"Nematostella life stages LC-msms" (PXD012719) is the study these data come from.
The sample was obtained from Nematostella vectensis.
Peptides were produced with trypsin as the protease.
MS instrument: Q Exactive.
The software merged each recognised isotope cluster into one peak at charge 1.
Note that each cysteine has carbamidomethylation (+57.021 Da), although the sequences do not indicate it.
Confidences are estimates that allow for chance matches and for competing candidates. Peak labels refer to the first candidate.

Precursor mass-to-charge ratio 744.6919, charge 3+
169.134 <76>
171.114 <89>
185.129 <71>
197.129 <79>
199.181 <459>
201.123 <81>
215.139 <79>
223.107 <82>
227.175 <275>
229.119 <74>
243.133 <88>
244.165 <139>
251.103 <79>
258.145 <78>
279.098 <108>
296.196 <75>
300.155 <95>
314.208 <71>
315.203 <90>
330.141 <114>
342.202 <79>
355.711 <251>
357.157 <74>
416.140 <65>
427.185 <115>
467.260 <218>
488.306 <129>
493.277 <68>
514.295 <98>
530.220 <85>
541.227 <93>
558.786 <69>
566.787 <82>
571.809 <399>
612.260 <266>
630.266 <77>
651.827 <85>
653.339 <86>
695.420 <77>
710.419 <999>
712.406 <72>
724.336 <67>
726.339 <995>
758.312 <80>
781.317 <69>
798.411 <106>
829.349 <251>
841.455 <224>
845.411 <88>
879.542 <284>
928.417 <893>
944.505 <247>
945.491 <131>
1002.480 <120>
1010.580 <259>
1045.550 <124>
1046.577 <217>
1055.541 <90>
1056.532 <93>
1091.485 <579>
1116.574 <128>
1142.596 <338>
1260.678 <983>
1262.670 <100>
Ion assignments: y2 +PK at 244.165, y3 +A at 315.203, y5 +AQ at 514.295, y7 +PV at 710.419, y7^2 at 355.711, y8 +M at 841.455, y20^2 at 1002.480, b2 +LD at 229.119, b3 +L at 342.202, b11 at 1091.485, a2 at 201.123, a3 at 314.208, int DLA at 300.155, int PVAQA at 467.260
Proposed sequence: LDLAMTSGSSQGNEMPVAQAPK
Conf.: strong, 90%
Alternatives: none close
Modified residues: none | Calculated mass: 2231.0562 Da | Matched intensity: 25% | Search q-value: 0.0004 | Source protein: PTHB1 C-terminal domain-containing protein (NEMVEDRAFT_v1g224032, A7T937) | Location: 170-191 | Organism: Nematostella vectensis | Measured neutral mass: 2231.054 Da | Residues the ladder does not order: L1-D2, A4-Q11, G12-E14, P16-V17, A18-Q19, P21-K22